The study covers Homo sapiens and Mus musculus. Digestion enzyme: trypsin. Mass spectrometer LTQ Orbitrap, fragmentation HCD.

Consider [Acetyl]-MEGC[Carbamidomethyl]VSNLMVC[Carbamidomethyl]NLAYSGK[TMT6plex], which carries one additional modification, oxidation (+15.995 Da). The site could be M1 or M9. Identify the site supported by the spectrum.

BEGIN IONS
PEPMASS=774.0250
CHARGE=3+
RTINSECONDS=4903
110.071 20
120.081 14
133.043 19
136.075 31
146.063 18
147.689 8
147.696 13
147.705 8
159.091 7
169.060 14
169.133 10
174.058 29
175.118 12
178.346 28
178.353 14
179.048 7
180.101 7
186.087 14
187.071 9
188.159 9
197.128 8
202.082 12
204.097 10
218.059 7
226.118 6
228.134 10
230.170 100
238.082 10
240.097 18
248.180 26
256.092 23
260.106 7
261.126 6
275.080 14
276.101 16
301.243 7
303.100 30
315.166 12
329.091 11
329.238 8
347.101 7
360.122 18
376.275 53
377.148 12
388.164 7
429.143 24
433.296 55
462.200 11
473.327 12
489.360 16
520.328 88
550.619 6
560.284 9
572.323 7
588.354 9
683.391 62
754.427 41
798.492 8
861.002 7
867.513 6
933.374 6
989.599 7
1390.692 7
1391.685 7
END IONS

The modification is placed on M9, which gives [Acetyl]-MEGC[Carbamidomethyl]VSNLM[Oxidation]VC[Carbamidomethyl]NLAYSGK[TMT6plex]. M9 fits b1 at 174.058, b2 at 303.100 and b3 at 360.122; the alternative, M1, fails to.

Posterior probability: 99%
Peaks accounted for: 376.275 is y1, 433.296 is y2, 520.328 is y3, 683.391 is y4, 754.427 is y5, 867.513 is y6, 174.058 is b1, 303.100 is b2, 360.122 is b3, 933.374 is b8, 146.063 is a1, 315.166 is int(SNL), 329.091 is int(EGC[Carbamidomethyl]-H2O), 347.101 is int(EGC[Carbamidomethyl]), 388.164 is int(C[Carbamidomethyl]NL), 462.200 is int(SNLM[Oxidation]), 133.043 is immonium C(cam), 136.075 is immonium Y, 230.170 is cleaved tag